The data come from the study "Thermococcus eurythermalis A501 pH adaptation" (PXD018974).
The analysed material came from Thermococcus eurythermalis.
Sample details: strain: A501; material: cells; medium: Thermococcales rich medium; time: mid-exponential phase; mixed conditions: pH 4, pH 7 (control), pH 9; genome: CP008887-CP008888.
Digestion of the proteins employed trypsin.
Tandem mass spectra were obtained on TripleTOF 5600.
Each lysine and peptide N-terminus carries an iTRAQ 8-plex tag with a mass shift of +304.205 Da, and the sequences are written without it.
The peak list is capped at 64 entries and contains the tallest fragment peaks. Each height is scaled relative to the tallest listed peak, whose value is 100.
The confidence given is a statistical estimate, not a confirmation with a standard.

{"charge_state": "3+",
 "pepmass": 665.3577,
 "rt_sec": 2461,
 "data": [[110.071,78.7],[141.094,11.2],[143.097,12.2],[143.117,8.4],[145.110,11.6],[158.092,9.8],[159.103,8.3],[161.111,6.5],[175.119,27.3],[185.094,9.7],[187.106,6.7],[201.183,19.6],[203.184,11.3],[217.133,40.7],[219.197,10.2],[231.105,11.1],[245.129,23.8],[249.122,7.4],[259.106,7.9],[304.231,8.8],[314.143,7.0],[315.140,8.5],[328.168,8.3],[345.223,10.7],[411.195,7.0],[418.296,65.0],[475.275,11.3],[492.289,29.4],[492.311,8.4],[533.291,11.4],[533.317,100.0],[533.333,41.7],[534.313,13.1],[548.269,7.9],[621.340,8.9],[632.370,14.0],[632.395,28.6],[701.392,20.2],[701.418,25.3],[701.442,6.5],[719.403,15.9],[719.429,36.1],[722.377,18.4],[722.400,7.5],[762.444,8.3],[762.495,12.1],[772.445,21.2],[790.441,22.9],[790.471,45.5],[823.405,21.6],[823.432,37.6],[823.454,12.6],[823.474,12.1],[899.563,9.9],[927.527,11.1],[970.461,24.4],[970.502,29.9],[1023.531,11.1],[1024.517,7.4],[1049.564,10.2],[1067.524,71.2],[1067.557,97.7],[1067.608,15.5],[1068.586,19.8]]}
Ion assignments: 175.119 y1 +R, 345.223 y3 +GI, 492.289 y4 +F, 621.340 y5 +E, 722.377 y6 +T, 823.432 y7 +T, 970.502 y8 +F, 1067.557 y9 +P, 418.296 b1 +L, 533.317 b2 +D, 632.395 b3 +V, 719.429 b4 +S, 790.471 b5 +A, 927.527 b6 +H, 158.092 y1-NH3, 475.275 y4-NH3, 1049.564 y9-H2O, 701.418 b4-H2O, 772.445 b5-H2O, 187.106 internal VS, 217.133 internal PF-CO, 245.129 internal PF, 249.122 internal FT, 110.071 immonium H, 534.313 b2 iso1
Leading candidate: LDVSAHPFTTEFGIR (confidence 0.99)
Mods: only the fixed ones
Error: -3.2 ppm
Intensity explained: 59%
Bonds covered: 13 of 14
Organism: Thermococcus eurythermalis
Measured neutral mass: 1993.051 Da
Order not fixed by the main ion series: G13-I14